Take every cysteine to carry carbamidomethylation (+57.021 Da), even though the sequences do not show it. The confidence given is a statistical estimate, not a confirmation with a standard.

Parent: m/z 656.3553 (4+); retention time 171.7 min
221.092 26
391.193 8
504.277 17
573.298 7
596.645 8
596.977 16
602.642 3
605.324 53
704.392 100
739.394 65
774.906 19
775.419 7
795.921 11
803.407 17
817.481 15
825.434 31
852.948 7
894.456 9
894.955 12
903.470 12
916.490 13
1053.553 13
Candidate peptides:
* KTVVDGIAHIHASFNNTIVTITDR (90%)
Formula: C115H188N34O36
Monoisotopic mass: 2621.3925 Da
Precursor mass error: -0.2 ppm
From protein: Small ribosomal subunit protein uS11 (rpsK, P59374)
Organism: Pseudomonas putida
Measured neutral mass: 2621.392 Da
Interpreted peaks: 704.392: y(6) | 605.324: y(5) | 504.277: y(4) | 817.481: y(7) | 903.470: b(17) 2+ | 894.955: b(17)-NH3 2+ | 795.921: b(15) 2+ | 894.456: b(17)-H2O 2+ | 391.193: y(3) | 852.948: b(16) 2+ | 602.642: b(17) 3+
Apparently also in the isolation window: YGVTAPIDVHLMVSPVDR (3+), giving 221.092: b(2) | 573.298: y(5) | 803.407: y(7) | 916.490: y(8) | 1053.553: y(9)

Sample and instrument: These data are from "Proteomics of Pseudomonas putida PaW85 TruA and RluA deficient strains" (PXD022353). The analysed material came from Pseudomonas putida KT2440. Sample details: strain: PaW85 (KT2440 isogenic); material: whole cells; genotype: wild type; medium: M9 glucose + casamino acids; time: mid-log phase. Digest: trypsin. The mass spectrometer used for acquisition was LTQ Orbitrap XL.